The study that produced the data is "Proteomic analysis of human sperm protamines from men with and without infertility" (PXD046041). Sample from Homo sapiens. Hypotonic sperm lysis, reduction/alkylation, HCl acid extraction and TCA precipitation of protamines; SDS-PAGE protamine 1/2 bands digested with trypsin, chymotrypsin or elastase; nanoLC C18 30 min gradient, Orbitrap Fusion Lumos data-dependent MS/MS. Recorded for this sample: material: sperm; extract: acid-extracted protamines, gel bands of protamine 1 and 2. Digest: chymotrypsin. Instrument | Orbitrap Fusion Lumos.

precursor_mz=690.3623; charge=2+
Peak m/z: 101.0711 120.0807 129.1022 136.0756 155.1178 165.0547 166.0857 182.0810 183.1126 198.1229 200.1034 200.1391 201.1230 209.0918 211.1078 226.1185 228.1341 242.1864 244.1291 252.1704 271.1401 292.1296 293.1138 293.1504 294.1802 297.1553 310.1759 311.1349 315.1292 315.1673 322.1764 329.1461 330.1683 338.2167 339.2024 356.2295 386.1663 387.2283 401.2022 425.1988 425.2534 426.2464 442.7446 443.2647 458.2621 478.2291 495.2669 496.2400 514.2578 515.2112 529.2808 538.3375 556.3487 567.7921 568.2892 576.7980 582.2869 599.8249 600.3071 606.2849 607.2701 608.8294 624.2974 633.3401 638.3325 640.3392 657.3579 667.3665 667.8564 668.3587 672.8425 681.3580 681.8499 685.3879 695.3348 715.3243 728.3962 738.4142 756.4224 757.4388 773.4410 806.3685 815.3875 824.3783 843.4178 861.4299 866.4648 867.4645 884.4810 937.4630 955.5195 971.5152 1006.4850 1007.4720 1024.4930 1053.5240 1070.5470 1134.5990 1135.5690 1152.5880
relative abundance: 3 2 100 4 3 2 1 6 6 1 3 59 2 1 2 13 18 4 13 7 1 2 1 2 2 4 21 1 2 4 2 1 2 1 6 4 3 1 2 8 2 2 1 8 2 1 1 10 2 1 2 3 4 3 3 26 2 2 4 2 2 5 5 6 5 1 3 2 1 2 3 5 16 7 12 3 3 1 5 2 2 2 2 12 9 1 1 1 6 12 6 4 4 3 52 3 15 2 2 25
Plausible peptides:
1) NLKSLEAQADKY (prob. 0.99)
Mods: none | Molecular formula: C60H98N16O21 | Calculated monoisotopic mass: 1378.7092 Da | Intensity explained: 69% | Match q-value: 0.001 | Organism: Homo sapiens | Measured neutral mass: 1378.710 Da
Fragment matches: immonium Q = 101.07 | immonium Y = 136.08 | y1 = 182.08 | int(SL-H2O) = 183.11 | int(AQ) = 200.10 | a2 = 200.14 | int(SL) = 201.12 | b2-NH3 = 211.11 | b2 = 228.13 | int(LK) = 242.19 | int(DK) = 244.13 | int(AQA) = 271.14 | y2-NH3 = 293.15 | y2 = 310.18 | int(EAQ-H2O) = 311.13 | int(QAD) = 315.13 | int(ADK) = 315.17 | int(EAQ) = 329.15 | int(SLE) = 330.17 | b3-H2O = 338.22 | b3-NH3 = 339.20 | b3 = 356.23 | int(AQAD) = 386.17 | int(SLEA) = 401.20 | y3 = 425.20 | b4-H2O = 425.25 | b8^2 = 442.74 | b4 = 443.26 | int(KSLE) = 458.26 | y4-H2O = 478.23 | y4 = 496.24 | b5-H2O = 538.34 | b5 = 556.35 | y10-H2O^2 = 567.79 | y10-NH3^2 = 568.29 | y10^2 = 576.80 | b11^2 = 599.82 | y5-H2O = 606.28 | y5-NH3 = 607.27 | y5 = 624.30 | y11^2 = 633.34 | b6-NH3 = 668.36 | parent-H2O^2 = 681.36 | parent-NH3^2 = 681.85 | b6 = 685.39 | y6 = 695.33 | b7-H2O = 738.41 | b7 = 756.42 | y7-H2O = 806.37 | y7 = 824.38 | b8-H2O = 866.46 | b8-NH3 = 867.46 | b8 = 884.48 | y8 = 937.46 | b9 = 955.52 | y9-H2O = 1006.49 | y9-NH3 = 1007.47 | y9 = 1024.49 | b10-NH3 = 1053.52 | b10 = 1070.55 | y10-NH3 = 1135.57 | y10 = 1152.59